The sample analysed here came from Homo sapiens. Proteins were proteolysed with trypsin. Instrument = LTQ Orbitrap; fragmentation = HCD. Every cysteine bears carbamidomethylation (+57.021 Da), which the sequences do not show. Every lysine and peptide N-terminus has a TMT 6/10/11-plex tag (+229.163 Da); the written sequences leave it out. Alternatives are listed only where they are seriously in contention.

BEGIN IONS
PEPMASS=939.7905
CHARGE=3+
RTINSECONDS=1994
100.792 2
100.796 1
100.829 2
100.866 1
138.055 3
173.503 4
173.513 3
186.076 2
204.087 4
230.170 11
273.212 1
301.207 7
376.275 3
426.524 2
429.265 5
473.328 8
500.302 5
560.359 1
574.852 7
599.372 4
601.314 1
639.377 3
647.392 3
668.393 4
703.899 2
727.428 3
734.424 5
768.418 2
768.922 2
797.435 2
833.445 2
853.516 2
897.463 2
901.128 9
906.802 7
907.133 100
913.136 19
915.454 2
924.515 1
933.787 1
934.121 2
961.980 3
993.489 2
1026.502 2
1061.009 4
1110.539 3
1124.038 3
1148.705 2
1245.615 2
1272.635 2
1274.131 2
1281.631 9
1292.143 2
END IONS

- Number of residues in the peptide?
  The peptide has 19 residues.

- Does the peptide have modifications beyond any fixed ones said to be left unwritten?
  Yes, as follows: phosphorylation on S5.

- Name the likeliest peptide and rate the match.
  AQAVS[Phospho]EEEEEEEGKSSSPK
Confidence: very strong

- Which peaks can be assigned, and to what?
  p-H3PO4 3+ 907.13 | cleaved tag 230.17 | y2 473.33 | b1 301.21 | y7 2+ 574.85 | b2 429.27 | b3 500.30 | y5 734.42 | b4 599.37 | y15-H3PO4 2+ 1061.01 | b5-H3PO4 668.39 | y8 2+ 639.38 | b17-H3PO4 2+ 1124.04 | y16-H3PO4 2+ 1110.54 | y4 647.39 | y13 2+ 961.98 | y1 376.28 | y10 2+ isotope 768.92 | y9 2+ 703.90 | y12 2+ 897.46 | y14 2+ 1026.50 | y10 2+ 768.42 | p-NH3 3+ 934.12 | b6-H3PO4 797.44 | y7 1148.71 | b14-H3PO4 2+ 993.49 | p-H2O 3+ 933.79 | y3 560.36 | a1 273.21

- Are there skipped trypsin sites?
  Yes, 1; the enzyme did not cut after K14.

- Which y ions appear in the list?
  y1, y2, y3, y4, y5, y7, y8, y9, y10, y12, y13 and y14.